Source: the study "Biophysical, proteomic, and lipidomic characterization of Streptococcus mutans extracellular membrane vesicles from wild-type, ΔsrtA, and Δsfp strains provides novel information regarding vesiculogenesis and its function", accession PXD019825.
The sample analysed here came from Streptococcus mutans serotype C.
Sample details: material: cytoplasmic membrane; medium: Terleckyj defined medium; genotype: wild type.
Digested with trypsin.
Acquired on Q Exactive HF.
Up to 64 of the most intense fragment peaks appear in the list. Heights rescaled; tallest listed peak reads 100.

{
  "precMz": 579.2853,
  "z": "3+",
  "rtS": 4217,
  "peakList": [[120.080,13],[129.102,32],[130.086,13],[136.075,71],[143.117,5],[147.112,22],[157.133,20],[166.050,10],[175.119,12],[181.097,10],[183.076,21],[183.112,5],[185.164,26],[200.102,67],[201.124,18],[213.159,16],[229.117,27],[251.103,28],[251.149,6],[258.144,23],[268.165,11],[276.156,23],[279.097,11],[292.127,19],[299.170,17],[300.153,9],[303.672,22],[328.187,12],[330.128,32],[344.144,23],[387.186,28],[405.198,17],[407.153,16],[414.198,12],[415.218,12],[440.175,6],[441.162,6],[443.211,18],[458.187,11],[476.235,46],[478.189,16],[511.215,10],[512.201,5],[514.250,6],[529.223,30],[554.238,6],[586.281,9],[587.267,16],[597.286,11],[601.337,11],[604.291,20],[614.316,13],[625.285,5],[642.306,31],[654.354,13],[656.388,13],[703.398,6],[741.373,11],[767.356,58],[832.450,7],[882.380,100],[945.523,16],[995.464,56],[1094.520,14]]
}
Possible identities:
* AQVDDIVIDYQAEEK - confident, 99%
PTMs: none; Theoretical neutral mass: 1734.8312 Da; Intensity explained: 81%; Backbone bonds with an ion: 13 of 14; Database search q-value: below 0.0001; Precursor neutral mass: 1734.834 Da; Order taken from the database: A1-Q2
Explained peaks:
147.112 → y1
276.156 → y2
405.198 → y3
476.235 → y4
604.291 → y5
767.356 → y6
882.380 → y7
995.464 → y8
200.102 → b2
299.170 → b3
414.198 → b4
529.223 → b5
642.306 → b6
741.373 → b7
129.102 → y1-H2O
130.086 → y1-NH3
258.144 → y2-H2O
387.186 → y3-H2O
586.281 → y5-H2O
587.267 → y5-NH3
183.076 → b2-NH3
511.215 → b5-H2O
512.201 → b5-NH3
625.285 → b6-NH3
614.316 → a6
185.164 → IV-CO internal
201.124 → DI-CO internal
213.159 → IV internal
229.117 → DI internal
251.103 → DY-CO internal
279.097 → DY internal
292.127 → YQ internal
328.187 → DIV internal
330.128 → VDD internal
344.144 → DDI internal
407.153 → DYQ internal
443.211 → VDDI internal
458.187 → QVDD internal
478.189 → DYQA internal
136.075 → imm. Y